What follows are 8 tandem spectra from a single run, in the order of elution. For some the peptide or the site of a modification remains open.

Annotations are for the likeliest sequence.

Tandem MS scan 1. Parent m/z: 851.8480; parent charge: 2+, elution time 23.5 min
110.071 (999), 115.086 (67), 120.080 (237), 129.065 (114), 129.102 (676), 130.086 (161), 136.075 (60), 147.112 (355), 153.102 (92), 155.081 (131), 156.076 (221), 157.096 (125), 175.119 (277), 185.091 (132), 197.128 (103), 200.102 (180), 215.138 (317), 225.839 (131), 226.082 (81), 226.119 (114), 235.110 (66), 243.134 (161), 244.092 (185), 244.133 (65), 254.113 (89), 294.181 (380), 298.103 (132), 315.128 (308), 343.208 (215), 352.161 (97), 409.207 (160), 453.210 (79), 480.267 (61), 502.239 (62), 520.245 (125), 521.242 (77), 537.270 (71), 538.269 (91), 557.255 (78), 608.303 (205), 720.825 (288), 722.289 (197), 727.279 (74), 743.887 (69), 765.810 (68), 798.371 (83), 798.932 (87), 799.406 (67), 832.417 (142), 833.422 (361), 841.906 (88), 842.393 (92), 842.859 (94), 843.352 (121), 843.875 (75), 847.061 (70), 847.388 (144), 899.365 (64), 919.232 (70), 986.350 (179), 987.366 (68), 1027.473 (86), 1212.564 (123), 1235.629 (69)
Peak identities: H immonium (110.071); F immonium (120.080); b2-18 (155.081); y1 (156.076); y14(2+) (722.289); y6 (727.279); y15(2+) (765.810); p-18(2+) (842.859); p-17(2+) (843.352); y9 (986.350)
Peptide: ATSPSSSVSGDFDDGHH
ID confidence: favoured, 70%
Observed mass: 1701.681 Da

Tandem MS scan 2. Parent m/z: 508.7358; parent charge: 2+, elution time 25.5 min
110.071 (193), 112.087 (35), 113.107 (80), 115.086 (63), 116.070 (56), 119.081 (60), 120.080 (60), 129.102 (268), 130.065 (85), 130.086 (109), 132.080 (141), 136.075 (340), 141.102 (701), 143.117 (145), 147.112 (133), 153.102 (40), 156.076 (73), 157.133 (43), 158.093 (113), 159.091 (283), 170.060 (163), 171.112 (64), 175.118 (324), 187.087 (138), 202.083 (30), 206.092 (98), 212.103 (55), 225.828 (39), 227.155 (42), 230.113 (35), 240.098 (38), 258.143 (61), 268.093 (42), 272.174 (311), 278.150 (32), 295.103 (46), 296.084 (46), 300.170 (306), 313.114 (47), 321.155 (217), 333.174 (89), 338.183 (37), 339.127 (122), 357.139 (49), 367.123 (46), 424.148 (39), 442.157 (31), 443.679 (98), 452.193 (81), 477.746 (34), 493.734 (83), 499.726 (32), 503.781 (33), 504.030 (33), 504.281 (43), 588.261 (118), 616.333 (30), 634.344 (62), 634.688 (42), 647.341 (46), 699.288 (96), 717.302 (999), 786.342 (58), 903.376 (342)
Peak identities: y1-18 (129.102); y1-17 (130.086); y1 (147.112); W immonium (159.091); y2-18 (258.143); a2 (272.174); b2 (300.170); internal-D[Dehydrated]SAG (313.114); y3 (333.174); y8-17(2+) (443.679); y8(2+) (452.193); p-18(2+) (499.726); y6 (588.261); y7-18 (699.288); y7 (717.302); y8 (903.376)
Peptide: LWED[Dehydrated]SAGEK
ID confidence: uncertain, 50%
Alternatives: LWEDS[Dehydrated]AGEK (outside chance, 35%)
Protein: Protein polybromo-1 (PBRM1, Q86U86)
Observed mass: 1015.457 Da

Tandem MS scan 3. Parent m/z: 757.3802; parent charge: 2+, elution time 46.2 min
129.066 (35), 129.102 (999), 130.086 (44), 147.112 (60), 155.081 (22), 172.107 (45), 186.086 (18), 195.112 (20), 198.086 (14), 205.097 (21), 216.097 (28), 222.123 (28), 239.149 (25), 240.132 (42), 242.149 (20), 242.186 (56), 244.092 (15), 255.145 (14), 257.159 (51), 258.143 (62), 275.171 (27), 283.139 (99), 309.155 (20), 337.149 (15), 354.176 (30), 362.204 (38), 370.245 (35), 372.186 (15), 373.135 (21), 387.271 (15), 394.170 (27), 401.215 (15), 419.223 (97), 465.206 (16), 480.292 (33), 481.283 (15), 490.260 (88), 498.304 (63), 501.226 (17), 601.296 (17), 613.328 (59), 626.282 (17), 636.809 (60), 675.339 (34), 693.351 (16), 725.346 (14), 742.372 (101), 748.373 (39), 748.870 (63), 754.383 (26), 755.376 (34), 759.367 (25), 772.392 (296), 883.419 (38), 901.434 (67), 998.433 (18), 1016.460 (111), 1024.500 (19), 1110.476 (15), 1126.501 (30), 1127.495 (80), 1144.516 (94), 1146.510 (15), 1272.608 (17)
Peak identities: b2 (129.066); y1-18 (129.102); y1-17 (130.086); y1 (147.112); internal-PG (155.081); internal-GQ (186.086); internal-SQ-18 (198.086); internal-SQ (216.097); b3 (242.149); internal-LK (242.186); internal-QD (244.092); y2-18 (257.159); y2-17 (258.143); y2 (275.171); internal-PGQ (283.139); internal-PGQA (354.176); y3 (362.204); b4 (370.245); internal-KQD (372.186); internal-QDE (373.135); y4-18 (401.215); y4 (419.223); b5-18 (480.292); y5 (490.260); b5 (498.304); internal-KQDE (501.226); y6-17 (601.296); b6 (613.328); y12(2+) (636.809); y7 (675.339); y13(2+) (693.351); b7-17 (725.346); b7 (742.372); p-18(2+) (748.373); p-17(2+) (748.870); y8-18 (754.383); y8 (772.392); y9-18 (883.419); y9 (901.434); y10 (1016.460); b10 (1024.500); y11-18 (1126.501); y11-17 (1127.495); y11 (1144.516); y12 (1272.608)
Peptide: AGLKQDEPGQAGSQK
ID confidence: secure, 99%
Modified residues: none
Calculated mass: 1512.7532 Da
Protein: AT-rich interactive domain-containing protein 2 (ARID2, Q68CP9)
Observed mass: 1512.746 Da

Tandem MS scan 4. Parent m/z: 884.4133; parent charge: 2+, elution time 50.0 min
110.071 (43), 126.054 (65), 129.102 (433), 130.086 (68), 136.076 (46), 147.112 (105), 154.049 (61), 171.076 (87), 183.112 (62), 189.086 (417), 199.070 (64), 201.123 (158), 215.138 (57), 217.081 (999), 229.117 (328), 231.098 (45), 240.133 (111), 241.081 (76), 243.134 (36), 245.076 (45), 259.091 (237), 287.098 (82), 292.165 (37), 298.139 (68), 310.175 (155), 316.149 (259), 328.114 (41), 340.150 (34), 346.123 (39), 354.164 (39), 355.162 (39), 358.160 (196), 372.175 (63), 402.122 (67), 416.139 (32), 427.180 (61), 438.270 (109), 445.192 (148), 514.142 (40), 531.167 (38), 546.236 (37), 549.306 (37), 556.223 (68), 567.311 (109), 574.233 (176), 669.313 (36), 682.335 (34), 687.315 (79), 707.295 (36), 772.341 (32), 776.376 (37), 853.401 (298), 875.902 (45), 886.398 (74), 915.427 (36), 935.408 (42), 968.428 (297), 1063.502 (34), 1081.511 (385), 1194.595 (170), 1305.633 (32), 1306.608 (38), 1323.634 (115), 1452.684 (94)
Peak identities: y1-18 (129.102); y1-17 (130.086); Y immonium (136.076); y1 (147.112); a2 (189.086); b2-18 (199.070); internal-EV-28 (201.123); internal-EI-28 (215.138); b2 (217.081); internal-EV (229.117); internal-EE-28 (231.098); internal-EE-18 (241.081); internal-EI (243.134); internal-DE (245.076); internal-EE (259.091); internal-DGN (287.098); y2-18 (292.165); b3-18 (298.139); y2 (310.175); b3 (316.149); internal-EVE-18 (340.150); internal-EEI-18 (354.164); internal-EVE (358.160); internal-EEI (372.175); internal-DGND (402.122); internal-GNDE (416.139); b4-18 (427.180); y3 (438.270); b4 (445.192); a5 (546.236); y4-18 (549.306); b5-18 (556.223); y4 (567.311); b5 (574.233); y5 (682.335); b6 (687.315); y13(2+) (776.376); y7 (853.401); p-17(2+) (875.902); b8 (915.427); y8 (968.428); y9-18 (1063.502); y9 (1081.511); y10 (1194.595); y11-18 (1305.633); y11-17 (1306.608); y11 (1323.634); y12 (1452.684)
Peptide: SEVEEILDGNDEKYK
ID confidence: secure, 99%
Modified residues: none
Calculated mass: 1766.8210 Da
Protein: SWI/SNF-related matrix-associated actin-dependent regulator of chromatin subfamily B member 1 (SMARCB1, Q12824)
Observed mass: 1766.812 Da

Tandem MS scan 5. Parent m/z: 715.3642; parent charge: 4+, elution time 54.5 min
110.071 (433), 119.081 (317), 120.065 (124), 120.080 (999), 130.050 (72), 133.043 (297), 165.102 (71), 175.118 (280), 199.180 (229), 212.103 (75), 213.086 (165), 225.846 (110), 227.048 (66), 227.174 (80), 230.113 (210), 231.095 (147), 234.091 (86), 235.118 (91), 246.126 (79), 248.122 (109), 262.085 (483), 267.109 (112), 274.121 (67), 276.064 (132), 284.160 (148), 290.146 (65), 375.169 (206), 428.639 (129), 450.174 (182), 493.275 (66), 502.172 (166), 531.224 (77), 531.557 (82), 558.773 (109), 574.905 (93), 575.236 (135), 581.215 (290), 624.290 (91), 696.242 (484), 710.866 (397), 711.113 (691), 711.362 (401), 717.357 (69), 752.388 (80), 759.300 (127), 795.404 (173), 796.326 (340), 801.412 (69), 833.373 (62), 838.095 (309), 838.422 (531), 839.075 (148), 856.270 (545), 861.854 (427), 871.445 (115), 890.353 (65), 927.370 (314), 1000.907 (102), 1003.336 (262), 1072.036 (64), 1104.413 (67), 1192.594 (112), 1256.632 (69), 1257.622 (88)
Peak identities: H immonium (110.071); y1 (120.065); a2 (199.180); b2 (227.174); y2-18 (230.113); y2-17 (231.095); y2 (248.122); b4 (493.275); b10(2+) (558.773); b11(2+) (624.290); p-18(4+) (710.866); p-17(4+) (711.113); p-17(4+) isotope (711.362); b20(3+) (752.388); b21(3+) (795.404); b22(3+) (838.095); b22(3+) isotope (838.422); b21(2+) (1192.594); b22(2+) (1256.632)
Peptide: LIEHPSSSHQMLSEIRPQAIEQVQT
ID confidence: probable, 90%
Modified residues: none
Calculated mass: 2857.4392 Da
Protein: AT-rich interactive domain-containing protein 2 (ARID2, Q68CP9)
Observed mass: 2857.428 Da

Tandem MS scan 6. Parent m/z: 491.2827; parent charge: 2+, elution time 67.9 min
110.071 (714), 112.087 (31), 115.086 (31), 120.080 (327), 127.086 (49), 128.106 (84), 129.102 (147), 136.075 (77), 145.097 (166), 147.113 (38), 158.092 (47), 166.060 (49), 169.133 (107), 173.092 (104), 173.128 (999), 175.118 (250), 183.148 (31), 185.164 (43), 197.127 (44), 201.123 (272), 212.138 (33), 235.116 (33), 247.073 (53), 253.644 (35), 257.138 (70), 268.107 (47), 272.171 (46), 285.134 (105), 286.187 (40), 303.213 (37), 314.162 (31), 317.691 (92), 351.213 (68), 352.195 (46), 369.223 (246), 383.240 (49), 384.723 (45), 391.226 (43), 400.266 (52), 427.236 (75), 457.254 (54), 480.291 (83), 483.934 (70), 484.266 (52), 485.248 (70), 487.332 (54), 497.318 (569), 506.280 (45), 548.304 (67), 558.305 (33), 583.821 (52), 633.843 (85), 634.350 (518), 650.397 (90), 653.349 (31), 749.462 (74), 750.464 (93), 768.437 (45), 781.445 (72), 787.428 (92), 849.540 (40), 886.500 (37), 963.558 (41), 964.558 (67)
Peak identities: H immonium (110.071); R-17 immonium (112.087); F immonium (120.080); y1-18 (129.102); y1 (147.113); a2 (173.128); b2 (201.123); internal-HP (235.116); internal-FH-28 (257.138); internal-FH (285.134); y2-17 (286.187); y2 (303.213); y5(2+) (317.691); internal-PPR (351.213); y3-17 (383.240); y6(2+) (391.226); y3 (400.266); a4 (457.254); y4-17 (480.291); b4 (485.248); y4 (497.318); y6 (781.445)
Peptide: SLFHPPRK
ID confidence: secure, 99%
Modified residues: none
Calculated mass: 980.5556 Da
Protein: AT-rich interactive domain-containing protein 2 (ARID2, Q68CP9)
Observed mass: 980.551 Da

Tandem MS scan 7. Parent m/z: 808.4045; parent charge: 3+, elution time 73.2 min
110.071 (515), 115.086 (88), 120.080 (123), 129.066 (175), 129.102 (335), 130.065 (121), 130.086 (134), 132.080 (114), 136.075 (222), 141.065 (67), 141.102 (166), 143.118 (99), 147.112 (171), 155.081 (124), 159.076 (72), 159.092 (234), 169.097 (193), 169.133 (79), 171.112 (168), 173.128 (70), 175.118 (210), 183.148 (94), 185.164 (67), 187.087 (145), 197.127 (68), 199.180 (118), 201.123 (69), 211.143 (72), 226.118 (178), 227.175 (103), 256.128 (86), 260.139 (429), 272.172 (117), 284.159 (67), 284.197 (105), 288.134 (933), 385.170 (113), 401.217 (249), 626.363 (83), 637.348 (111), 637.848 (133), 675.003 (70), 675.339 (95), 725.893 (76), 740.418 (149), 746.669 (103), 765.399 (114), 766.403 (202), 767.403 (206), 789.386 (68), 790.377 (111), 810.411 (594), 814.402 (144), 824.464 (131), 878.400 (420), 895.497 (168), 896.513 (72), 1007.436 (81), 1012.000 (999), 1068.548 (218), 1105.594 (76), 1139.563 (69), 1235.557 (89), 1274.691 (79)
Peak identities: W immonium (159.092); y1 (175.118); internal-PAS (256.128); a2 (260.139); y2 (272.172); b2 (288.134); internal-PASE (385.170); b3 (401.217); y5 (626.363); y19(3+) (675.003); y19(3+) isotope (675.339); y7 (824.464); y8 (895.497); y19(2+) (1012.000); y20(2+) (1068.548); y10 (1139.563)
Peptide: TWIPASEIEASVEDAPTPEKPR
ID confidence: probable, 90%
Modified residues: none
Calculated mass: 2422.2016 Da
Protein: SWI/SNF complex subunit SMARCC2 (SMARCC2, Q8TAQ2)
Observed mass: 2422.192 Da

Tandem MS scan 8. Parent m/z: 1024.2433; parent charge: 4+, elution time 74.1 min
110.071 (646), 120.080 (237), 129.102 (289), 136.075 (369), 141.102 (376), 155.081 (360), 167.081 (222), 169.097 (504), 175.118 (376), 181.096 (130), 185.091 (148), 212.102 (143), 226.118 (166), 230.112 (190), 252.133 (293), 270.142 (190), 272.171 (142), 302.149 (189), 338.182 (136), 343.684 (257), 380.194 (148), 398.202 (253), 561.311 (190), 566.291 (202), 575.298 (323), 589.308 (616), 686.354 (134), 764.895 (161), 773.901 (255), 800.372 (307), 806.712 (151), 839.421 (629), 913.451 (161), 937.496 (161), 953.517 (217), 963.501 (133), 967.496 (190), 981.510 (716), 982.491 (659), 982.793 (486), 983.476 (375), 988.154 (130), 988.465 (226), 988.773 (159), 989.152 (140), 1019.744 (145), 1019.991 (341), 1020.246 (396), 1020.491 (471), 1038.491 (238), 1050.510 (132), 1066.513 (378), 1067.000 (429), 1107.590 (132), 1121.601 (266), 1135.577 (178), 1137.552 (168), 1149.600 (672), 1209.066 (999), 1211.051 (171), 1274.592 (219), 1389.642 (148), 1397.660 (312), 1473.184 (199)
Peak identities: H immonium (110.071); F immonium (120.080); Y immonium (136.075); internal-AP-28 (141.102); internal-PG (155.081); internal-PS-18 (167.081); internal-AP (169.097); y1 (175.118); internal-PS (185.091); internal-NP (212.102); internal-TQ (230.112); internal-TPA-18 (252.133); internal-TPA (270.142); internal-PGF (302.149); y2 (338.182); b6(2+) (343.684); internal-PATQ (398.202); a5 (561.311); b11-18(2+) (566.291); b11(2+) (575.298); b5 (589.308); b6 (686.354); b15-18(2+) (764.895); b15(2+) (773.901); y6 (800.372); b16(2+) (839.421); y7 (913.451); a9 (953.517); b9-18 (963.501); b9 (981.510); p-18(4+) (1019.744); p-17(4+) (1019.991); p-17(4+) isotope (1020.246); p-17(4+) 2nd isotope (1020.491); y28(3+) (1038.491); y8 (1050.510); y18(2+) (1066.513); a11 (1121.601); y9 (1137.552); b11 (1149.600); y21(2+) (1209.066); y22(2+) (1274.592); y11 (1397.660); y26(2+) (1473.184)
Peptide: R[Methyl]PSYAPPPTPAPATQMPSTPGFVGYNPYSHLAYNNYR
ID confidence: outside chance, 35%
Observed mass: 4092.944 Da

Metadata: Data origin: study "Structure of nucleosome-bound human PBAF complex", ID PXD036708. Sample from Homo sapiens. Conditions of this sample: strain: Expi293F; material: purified recombinant PBAF complex bound to acetylated nucleosome; treatment: DSS cross-linking with ADP-BeF3. Digestion protease: trypsin. Acquired on Q Exactive with HCD.